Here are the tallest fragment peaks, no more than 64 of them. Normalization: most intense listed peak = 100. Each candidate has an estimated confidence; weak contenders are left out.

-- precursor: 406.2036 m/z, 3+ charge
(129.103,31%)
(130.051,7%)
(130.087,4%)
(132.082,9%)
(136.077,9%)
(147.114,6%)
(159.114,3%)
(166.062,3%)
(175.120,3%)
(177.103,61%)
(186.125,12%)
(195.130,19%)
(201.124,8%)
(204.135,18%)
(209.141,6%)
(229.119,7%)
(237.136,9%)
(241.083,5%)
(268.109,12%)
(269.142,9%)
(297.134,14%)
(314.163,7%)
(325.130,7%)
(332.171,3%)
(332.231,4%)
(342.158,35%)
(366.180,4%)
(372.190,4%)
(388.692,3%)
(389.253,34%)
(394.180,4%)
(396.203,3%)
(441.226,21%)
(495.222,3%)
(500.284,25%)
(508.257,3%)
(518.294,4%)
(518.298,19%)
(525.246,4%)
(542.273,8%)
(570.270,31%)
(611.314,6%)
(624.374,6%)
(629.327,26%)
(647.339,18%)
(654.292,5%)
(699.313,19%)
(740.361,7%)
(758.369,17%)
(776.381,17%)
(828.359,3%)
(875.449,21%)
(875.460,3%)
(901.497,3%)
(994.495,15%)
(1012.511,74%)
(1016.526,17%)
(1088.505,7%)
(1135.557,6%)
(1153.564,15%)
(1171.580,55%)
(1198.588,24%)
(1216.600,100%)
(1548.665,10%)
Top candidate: (+57.02)-FHVEEEGKGK
Certainty: favoured
Could also be: FH(+57.02)VEEEGKGK, outside chance
These differ only in where the modification sits.
Source protein: Phosphoglycerate kinase 1 (PGK1, P00558)
Fragment ions, taking the likeliest candidate: 147.114 is y1, 204.135 is y2, 332.231 is y3, 389.253 is y4, 195.130 is y4^2, 518.294 is y5, 647.339 is y6, 776.381 is y7, 388.692 is y7^2, 875.449 is y8, 1012.511 is y9, 342.158 is b2, 441.226 is b3, 570.270 is b4, 699.313 is b5, 828.359 is b6, 129.103 is y1-H2O, 130.087 is y1-NH3, 186.125 is y2-H2O, 500.284 is y5-H2O, 629.327 is y6-H2O, 758.369 is y7-H2O, 994.495 is y9-H2O, 177.103 is a1, 314.163 is a2, 542.273 is a4, 1216.600 is parent, 201.124 is internal VE-CO, 209.141 is internal HV-CO, 229.119 is internal VE, 237.136 is internal HV, 366.180 is internal HVE, 372.190 is internal EGKG, 495.222 is internal HVEE

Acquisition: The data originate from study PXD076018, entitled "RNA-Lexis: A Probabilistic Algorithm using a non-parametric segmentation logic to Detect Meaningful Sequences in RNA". The material is from Homo sapiens. Protein cleavage by trypsin. Mass spectrometer: Orbitrap Exploris 480. The peak lists were processed by MaxQuant, which moves fragments of known charge to their 1+ m/z.